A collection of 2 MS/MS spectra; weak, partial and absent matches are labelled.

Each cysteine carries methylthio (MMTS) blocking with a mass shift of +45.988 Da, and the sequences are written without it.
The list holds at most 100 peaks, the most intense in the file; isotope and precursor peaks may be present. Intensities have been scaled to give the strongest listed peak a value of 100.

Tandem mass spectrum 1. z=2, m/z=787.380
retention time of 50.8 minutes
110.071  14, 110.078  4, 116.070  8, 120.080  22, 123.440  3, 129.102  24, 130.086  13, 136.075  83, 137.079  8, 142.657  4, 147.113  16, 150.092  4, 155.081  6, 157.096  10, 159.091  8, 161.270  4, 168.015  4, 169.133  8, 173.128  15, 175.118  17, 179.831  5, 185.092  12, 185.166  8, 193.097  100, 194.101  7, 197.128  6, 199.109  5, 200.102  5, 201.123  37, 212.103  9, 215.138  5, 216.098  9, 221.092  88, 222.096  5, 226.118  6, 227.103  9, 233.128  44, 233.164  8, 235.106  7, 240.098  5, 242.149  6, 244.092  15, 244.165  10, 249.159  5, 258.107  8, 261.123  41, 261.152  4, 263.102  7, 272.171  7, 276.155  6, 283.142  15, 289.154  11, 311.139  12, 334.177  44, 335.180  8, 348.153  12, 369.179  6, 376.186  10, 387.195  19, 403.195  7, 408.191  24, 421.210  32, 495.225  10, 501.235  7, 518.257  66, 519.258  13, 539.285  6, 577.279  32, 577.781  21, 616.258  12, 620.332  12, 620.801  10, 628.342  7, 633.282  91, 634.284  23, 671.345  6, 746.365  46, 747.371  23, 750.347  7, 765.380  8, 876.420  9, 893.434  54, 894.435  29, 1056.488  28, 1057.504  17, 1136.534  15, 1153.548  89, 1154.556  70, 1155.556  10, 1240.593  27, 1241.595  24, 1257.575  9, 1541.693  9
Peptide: GYLSPYFIN[Deamidated]NQEK (near certain, 99%)
Mods: deamidation on N9
Calculated monoisotopic mass: 1572.7460 Da
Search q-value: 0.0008
Residues whose order the peaks leave open: G1-Y2, N10-Q11
Fragment matches: immonium F at 120.080, y1-H2O at 129.102, y1-NH3 at 130.086, immonium Y at 136.075, immonium Y M+1 at 137.079, y1 at 147.113, SP-CO internal at 157.096, LS-CO internal at 173.128, SP internal at 185.092, a2 at 193.097, a2 M+1 at 194.101, LS internal at 201.123, b2 at 221.092, b2 M+1 at 222.096, PY-CO internal at 233.128, QE-H2O internal at 240.098, QE internal at 258.107, PY internal at 261.123, y2 at 276.155, YF-CO internal at 283.142, YF internal at 311.139, b3 at 334.177, b3 M+1 at 335.180, SPY internal at 348.153, FIN[Deamidated] internal at 376.186, b4-H2O at 403.195, PYF internal at 408.191, b4 at 421.210, SPYF internal at 495.225, y4-NH3 at 501.235, b5 at 518.257, b5 M+1 at 519.258, y9^2 at 577.279, y9^2 M+1 at 577.781, y5-NH3 at 616.258, y10^2 at 620.801, y5 at 633.282, y5 M+1 at 634.284, y6 at 746.365, y6 M+1 at 747.371, y12-NH3^2 at 750.347, y7-NH3 at 876.420, y7 at 893.434, y7 M+1 at 894.435, b9 at 1056.488, y9-NH3 at 1136.534, y9 at 1153.548, y9 M+1 at 1154.556, y9 M+2 at 1155.556, y10 at 1240.593, y10 M+1 at 1241.595

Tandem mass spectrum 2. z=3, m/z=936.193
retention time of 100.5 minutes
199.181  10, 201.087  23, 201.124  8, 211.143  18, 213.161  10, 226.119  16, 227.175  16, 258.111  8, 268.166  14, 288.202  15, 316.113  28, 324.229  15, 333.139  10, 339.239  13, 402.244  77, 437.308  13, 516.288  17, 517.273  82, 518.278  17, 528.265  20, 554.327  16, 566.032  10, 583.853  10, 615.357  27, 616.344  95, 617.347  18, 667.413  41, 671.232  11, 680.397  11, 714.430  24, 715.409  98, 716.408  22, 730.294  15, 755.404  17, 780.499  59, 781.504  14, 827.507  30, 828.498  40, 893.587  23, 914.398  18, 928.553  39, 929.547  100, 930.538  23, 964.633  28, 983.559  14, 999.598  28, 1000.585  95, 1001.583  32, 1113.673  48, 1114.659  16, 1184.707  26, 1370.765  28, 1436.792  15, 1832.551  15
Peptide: TNKPLLIIAEDVEGEALATLVVN[Deamidated]NIR (likely, 75%); or TNKPLLIIAEDVEGEALATLVVNN[Deamidated]IR (long shot, 20%)
Positional isomers that this scan does not fully resolve.
Fragment matches, assuming the first: LL-CO internal at 199.181, AE internal at 201.087, PL internal at 211.143, LV internal at 213.161, LL internal at 227.175, GEA internal at 258.111, y2 at 288.202, AED internal at 316.113, PLL internal at 324.229, KPL internal at 339.239, y3 at 402.244, y4 at 517.273, y4 M+1 at 518.278, b5 at 554.327, y11-H2O^2 at 583.853, y5 at 616.344, y5 M+1 at 617.347, b6 at 667.413, y6 at 715.409, y6 M+1 at 716.408, b7 at 780.499, b7 M+1 at 781.504, y7 at 828.498, b8 at 893.587, y8 at 929.547, b9 at 964.633, y9-NH3 at 983.559, y9 at 1000.585, y9 M+1 at 1001.583, y10 at 1113.673, y11 at 1184.707, y13 at 1370.765, b13 at 1436.792

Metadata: Protein cleavage by trypsin. Analysis was carried out on Q Exactive.